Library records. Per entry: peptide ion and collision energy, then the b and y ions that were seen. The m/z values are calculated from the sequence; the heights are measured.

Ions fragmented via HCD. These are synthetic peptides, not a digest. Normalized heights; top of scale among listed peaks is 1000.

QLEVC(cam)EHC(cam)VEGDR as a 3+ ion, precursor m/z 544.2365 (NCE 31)
581.224:1000 [y9++] 630.758:612 [y10++] 695.280:506 [y11++]
735.309:429 [y6] 436.688:326 [y7++] 476.210:215 [y4]
347.167:200 [y3] 575.278:199 [y5] 872.368:189 [y7]
175.119:161 [y1] 751.822:133 [y12++] 501.209:102 [y8++]
1001.411:98 [y8] 242.150:62 [b2] 1161.441:26 [y9]

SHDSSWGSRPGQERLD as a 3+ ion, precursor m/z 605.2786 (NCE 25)
795.369:1000 [y14++] 225.098:436 [b2] 737.855:324 [y13++]
340.125:112 [b3] 694.339:101 [y12++] 650.823:84 [y11++]
557.784:63 [y10++] 500.715:35 [b9++] 814.405:34 [y7]
427.157:24 [b4] 700.269:17 [b6] 577.752:15 [b11++]
706.303:13 [b13++] 403.230:12 [y3] 514.189:12 [b5]
407.706:12 [y7++] 863.898:11 [y15++] 641.782:10 [b12++]

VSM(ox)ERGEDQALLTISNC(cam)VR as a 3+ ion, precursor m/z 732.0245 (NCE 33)
849.425:1000 [y7] 635.293:829 [y5] 962.509:574 [y8]
748.377:542 [y6] 1119.474:428 [b10] 560.240:338 [b10++]
1232.558:229 [b11] 548.261:215 [y4] 524.722:210 [b9++]
920.378:161 [b8] 175.119:147 [y1] 1075.593:135 [y9]
1048.436:131 [b9] 434.218:55 [y3] 616.782:51 [b11++]
460.693:48 [b8++] 1345.642:43 [b12] 619.287:34 [b5]
187.108:33 [b2] 723.848:31 [b13++] 673.324:27 [b12++]
1146.630:23 [y10] 274.187:21 [y2] 1446.689:18 [b13]
374.692:17 [y6++]

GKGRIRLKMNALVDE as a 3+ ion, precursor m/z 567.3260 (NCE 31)
719.445:1000 [b13++] 669.911:946 [b12++] 263.087:545 [y2]
776.959:518 [b14++] 148.060:371 [y1] 613.369:237 [b11++]
577.851:62 [b10++] 362.156:55 [y3]

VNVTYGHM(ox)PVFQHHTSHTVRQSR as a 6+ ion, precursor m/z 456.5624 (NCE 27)
606.315:1000 [y15+++] 604.816:391 [y10++] 540.942:357 [y13+++]
214.119:324 [b2] 536.286:318 [y9++] 403.546:200 [y10+++]
449.233:195 [y11+++] 673.345:185 [y11++] 634.320:183 [b6]
655.327:107 [y16+++] 631.305:77 [b11++] 810.909:59 [y13++]
175.119:56 [y1] 908.969:54 [y15++] 373.717:51 [y6++]
573.964:44 [y14+++] 485.762:44 [y8++] 313.187:30 [b3]

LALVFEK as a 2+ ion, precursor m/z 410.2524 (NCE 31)
635.376:1000 [y5] 706.413:930 [y6] 423.224:852 [y3]
185.128:839 [b2] 522.292:577 [y4] 147.113:477 [y1]
276.155:217 [y2]

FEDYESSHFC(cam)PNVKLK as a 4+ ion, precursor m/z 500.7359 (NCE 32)
723.364:1000 [y12++] 658.843:912 [y11++] 277.118:545 [b2]
698.456:368 [y6] 260.197:292 [y2] 615.327:264 [y10++]
571.811:263 [y9++] 147.113:246 [y1] 388.292:222 [y3]
804.896:186 [y13++] 487.360:162 [y4] 392.145:159 [b3]
349.732:153 [y6++] 536.933:139 [y13+++] 858.487:131 [y7]
1005.555:111 [y8] 575.275:107 [y14+++] 503.281:101 [y8++]
862.409:70 [y14++] 439.564:62 [y11+++] 601.403:56 [y5]
429.747:41 [y7++] 410.553:37 [y10+++] 381.543:34 [y9+++]
482.578:30 [y12+++] 555.209:21 [b4]

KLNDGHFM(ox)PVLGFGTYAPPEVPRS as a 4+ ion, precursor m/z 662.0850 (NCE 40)
781.420:1000 [y7] 684.367:988 [y6] 342.687:520 [y6++]
391.214:488 [y7++] 480.224:487 [b8++] 458.272:342 [y4]
578.284:263 [b10++] 587.315:208 [y5] 359.204:205 [y3]
959.440:202 [b8] 852.457:155 [y8] 663.337:151 [b12++]
665.337:104 [b6] 406.706:95 [b7++] 106.050:91 [y1]
528.750:86 [b9++] 634.826:82 [b11++] 812.405:80 [b7]
333.172:73 [b6++] 471.256:55 [b4] 1155.562:53 [b10]
242.186:52 [b2] 1015.521:50 [y9]

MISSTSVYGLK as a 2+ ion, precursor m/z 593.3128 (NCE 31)
941.494:1000 [y9] 245.132:170 [b2] 480.282:135 [y4]
854.462:126 [y8] 1054.578:97 [y10] 317.218:70 [y3]
767.430:66 [y7] 666.382:56 [y6] 332.164:36 [b3]
579.350:28 [y5] 147.113:25 [y1] 607.276:9 [b6]
260.197:9 [y2]